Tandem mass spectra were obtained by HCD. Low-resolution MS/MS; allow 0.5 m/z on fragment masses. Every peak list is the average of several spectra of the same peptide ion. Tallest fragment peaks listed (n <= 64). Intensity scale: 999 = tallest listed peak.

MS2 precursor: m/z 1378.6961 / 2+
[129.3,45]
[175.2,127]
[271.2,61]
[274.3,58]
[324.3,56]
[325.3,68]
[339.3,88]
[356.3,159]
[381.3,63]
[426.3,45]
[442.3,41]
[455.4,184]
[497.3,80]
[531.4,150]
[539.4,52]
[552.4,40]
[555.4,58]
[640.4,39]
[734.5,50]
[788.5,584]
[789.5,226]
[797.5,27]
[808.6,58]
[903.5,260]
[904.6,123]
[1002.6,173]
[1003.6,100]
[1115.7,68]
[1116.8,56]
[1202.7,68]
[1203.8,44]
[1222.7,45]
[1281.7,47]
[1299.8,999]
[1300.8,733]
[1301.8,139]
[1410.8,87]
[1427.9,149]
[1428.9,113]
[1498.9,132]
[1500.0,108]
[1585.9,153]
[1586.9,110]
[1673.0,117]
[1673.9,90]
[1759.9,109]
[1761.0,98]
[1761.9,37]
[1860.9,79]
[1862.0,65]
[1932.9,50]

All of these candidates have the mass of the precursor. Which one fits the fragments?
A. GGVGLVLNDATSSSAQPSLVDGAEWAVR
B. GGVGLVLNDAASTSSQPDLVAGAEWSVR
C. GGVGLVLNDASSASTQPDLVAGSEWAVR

A.

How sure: 99%
Fragment ions:
y12+	1299.8
y12+ isotope	1300.8
y7+	788.5
y8+	903.5
y7+ isotope	789.5
a6+	455.4
y9+	1002.6
a5+	356.3
y15+	1585.9
y4+	531.4
y13+	1427.9
y14+	1498.9
y1+	175.2
y8+ isotope	904.6
y16+	1673.0
y13+ isotope	1428.9
y15+ isotope	1586.9
y17+	1759.9
y14+ isotope	1500.0
y9+ isotope	1003.6
y17+ isotope	1761.0
y16+ isotope	1673.9
y13-NH3+	1410.8
y18+	1860.9
y11+	1202.7
y10+	1115.7
y18+ isotope	1862.0
b4+	271.2
b9-NH3+	808.6
y2+	274.3
y10+ isotope	1116.8
y12-H2O+	1281.7
y11+ isotope	1203.8
a9+	797.5